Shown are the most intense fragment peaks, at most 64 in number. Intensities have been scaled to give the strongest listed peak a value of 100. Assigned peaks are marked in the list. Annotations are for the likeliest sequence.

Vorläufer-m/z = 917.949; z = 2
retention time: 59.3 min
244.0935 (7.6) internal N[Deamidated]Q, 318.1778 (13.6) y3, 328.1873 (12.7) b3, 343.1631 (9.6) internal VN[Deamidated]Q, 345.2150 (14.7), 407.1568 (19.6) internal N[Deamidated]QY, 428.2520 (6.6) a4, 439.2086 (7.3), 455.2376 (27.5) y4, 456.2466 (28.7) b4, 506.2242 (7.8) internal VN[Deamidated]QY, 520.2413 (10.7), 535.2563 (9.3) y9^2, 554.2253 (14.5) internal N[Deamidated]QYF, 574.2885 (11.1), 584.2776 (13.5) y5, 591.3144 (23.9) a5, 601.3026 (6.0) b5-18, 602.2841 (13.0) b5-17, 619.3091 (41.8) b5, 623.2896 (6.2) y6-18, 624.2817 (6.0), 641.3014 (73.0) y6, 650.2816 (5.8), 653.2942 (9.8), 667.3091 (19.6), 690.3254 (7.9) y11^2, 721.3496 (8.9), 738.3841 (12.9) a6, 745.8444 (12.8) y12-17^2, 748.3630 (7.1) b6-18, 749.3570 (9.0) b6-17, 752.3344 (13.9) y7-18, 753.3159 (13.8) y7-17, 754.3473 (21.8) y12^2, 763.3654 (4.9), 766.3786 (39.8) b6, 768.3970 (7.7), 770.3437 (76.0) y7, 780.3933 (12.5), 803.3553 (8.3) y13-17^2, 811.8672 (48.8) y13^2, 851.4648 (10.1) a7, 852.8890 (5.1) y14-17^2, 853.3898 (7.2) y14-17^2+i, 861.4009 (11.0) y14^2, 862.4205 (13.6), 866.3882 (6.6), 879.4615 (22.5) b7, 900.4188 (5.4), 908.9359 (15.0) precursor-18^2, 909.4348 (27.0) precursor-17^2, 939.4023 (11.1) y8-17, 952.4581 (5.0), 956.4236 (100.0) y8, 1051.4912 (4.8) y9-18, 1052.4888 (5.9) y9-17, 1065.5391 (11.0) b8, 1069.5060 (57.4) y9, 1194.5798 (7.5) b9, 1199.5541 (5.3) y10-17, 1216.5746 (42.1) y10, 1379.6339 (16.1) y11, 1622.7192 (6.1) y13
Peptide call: LVN[Deamidated]QYFLWEGEHNGK
Estimated confidence: 99%
Alternative assignments: none
Modifications: deamidation on N3
Share of listed intensity explained: 87%
Bond coverage: 12 of 14
Precursor neutral mass: 1833.883 Da

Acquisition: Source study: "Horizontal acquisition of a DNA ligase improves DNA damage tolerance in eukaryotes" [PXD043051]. The analysed material came from Adineta vaga. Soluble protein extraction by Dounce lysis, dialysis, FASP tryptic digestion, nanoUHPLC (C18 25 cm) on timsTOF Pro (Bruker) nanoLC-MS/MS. Experimental condition: material: whole animal soluble protein extract. Proteolysis: trypsin. The experiment used timsTOF Pro as its mass spectrometer.